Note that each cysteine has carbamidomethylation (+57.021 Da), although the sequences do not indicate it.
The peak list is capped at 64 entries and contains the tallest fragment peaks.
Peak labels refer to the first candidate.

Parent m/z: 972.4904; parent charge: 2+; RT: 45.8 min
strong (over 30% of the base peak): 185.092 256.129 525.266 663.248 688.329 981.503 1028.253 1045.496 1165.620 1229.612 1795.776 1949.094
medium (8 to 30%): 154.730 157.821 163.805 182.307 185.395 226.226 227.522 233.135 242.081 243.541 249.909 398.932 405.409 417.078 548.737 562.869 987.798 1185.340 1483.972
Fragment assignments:
525.266 → y5
688.329 → y6
1045.496 → y9
1229.612 → y11
981.503 → y9-CH4SO
1165.620 → y11-CH4SO
185.092 → b2-H2O
256.129 → b3-H2O
Best hit: TTALDNVALPM(+15.99)IYAGYSK, weak, 60%
Precursor neutral mass: 1942.966 Da

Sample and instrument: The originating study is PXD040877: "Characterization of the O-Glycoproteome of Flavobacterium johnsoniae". The sample originates from Flavobacterium johnsoniae UW101. Sample conditions: strain: UW101; extract: SDS-PAGE gel bands, trypsin digest. Digestion of the proteins employed trypsin. Source instrument: Orbitrap Fusion Lumos.